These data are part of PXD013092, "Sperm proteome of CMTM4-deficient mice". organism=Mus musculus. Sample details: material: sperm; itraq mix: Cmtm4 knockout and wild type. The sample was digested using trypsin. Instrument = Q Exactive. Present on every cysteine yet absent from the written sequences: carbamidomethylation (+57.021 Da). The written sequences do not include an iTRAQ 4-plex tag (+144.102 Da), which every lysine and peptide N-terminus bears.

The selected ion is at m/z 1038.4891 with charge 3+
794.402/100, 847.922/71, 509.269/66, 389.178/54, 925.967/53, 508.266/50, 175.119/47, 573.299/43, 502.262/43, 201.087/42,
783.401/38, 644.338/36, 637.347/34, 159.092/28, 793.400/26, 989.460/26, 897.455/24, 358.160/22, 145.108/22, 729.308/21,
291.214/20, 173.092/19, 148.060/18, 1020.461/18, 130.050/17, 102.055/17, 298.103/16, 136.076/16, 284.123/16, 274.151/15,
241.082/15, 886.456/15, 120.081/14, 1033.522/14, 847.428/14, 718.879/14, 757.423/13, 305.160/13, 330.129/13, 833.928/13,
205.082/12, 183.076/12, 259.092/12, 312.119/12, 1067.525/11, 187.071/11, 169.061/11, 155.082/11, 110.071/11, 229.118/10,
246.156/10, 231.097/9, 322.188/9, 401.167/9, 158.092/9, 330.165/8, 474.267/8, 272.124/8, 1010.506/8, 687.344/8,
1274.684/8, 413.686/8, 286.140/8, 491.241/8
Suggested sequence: EDLAALEKDYEEVGVDSVEAEAEEGE, 0.99
Modifications: only the fixed ones
Chemical formula: C126[13C]6H205N29[15N]2O55
Calculated monoisotopic mass: 3112.4339 Da
Explained intensity: 57%
Bond coverage: 15 of 25
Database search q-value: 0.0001
Precursor neutral mass: 3112.445 Da
Peptide ends: one end was not made by the enzyme
Residues the ladder does not order: K8-D9, V15-E24
Peak assignments:
102.055: E immonium
130.050: y1-H2O+
136.076: Y immonium
145.108: whole tag
148.060: y1+
173.092: int. EA-CO
183.076: int. EA-H2O
187.071: y2-H2O+
201.087: int. EA
205.082: y2+
229.118: int. DL
231.097: int. EE-CO
241.082: int. EE-H2O
246.156: a1+
259.092: int. EE
272.124: int. GVD
274.151: b1+
286.140: int. EVG
312.119: int. EAE-H2O
330.129: int. EAE
358.160: int. EEV
389.178: b2+
401.167: int. EAEA
474.267: a3+
502.262: b3+
573.299: b4+
637.347: b9++
644.338: b5+
718.879: b10++
757.423: b6+
783.401: b11++
847.922: b12++
886.456: b7+
897.455: b13++
925.967: b14++
1067.525: b17-H2O++